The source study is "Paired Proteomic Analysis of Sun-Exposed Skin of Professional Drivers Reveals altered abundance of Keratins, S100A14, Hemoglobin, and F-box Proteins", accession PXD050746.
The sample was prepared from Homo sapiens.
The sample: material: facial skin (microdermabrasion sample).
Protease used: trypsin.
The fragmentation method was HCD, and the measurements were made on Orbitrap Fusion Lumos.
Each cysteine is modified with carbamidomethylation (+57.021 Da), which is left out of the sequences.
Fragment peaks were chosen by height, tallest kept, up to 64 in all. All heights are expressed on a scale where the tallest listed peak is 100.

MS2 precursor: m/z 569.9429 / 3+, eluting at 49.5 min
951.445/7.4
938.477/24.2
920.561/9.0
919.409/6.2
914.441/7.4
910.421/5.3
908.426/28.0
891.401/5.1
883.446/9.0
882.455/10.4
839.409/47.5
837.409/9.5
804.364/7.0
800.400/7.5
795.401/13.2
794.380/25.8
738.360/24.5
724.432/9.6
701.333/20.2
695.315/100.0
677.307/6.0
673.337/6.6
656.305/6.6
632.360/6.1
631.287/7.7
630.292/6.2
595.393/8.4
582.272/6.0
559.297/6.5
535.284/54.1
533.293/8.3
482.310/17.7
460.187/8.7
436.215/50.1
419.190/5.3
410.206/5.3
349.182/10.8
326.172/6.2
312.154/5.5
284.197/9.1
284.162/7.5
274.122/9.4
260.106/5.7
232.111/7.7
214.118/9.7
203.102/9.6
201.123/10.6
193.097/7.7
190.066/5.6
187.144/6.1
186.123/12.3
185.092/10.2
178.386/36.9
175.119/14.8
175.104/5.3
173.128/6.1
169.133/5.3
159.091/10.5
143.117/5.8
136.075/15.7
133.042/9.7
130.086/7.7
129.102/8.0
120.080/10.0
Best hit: LCEGIGAVNVCVSSSR (prob. 99%)
Mods: only the fixed ones | Monoisotopic mass: 1706.8080 Da | Bond coverage: 11 of 15 | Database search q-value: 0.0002 | Protein's organism: Homo sapiens
Peak labels: 175.119 y1 | 349.182 y3 | 436.215 y4 | 535.284 y5 | 695.315 y6 | 794.380 y7 | 908.426 y8 | 274.122 b2 | 460.187 b4 | 630.292 b6 | 701.333 b7 | 800.400 b8 | 914.441 b9 | 419.190 y4-17 | 677.307 y6-18 | 891.401 y8-17 | 673.337 a7 | 186.123 int(VN-28) | 214.118 int(VN) | 232.111 int(VC-28) | 260.106 int(VC) | 133.042 immonium C(cam)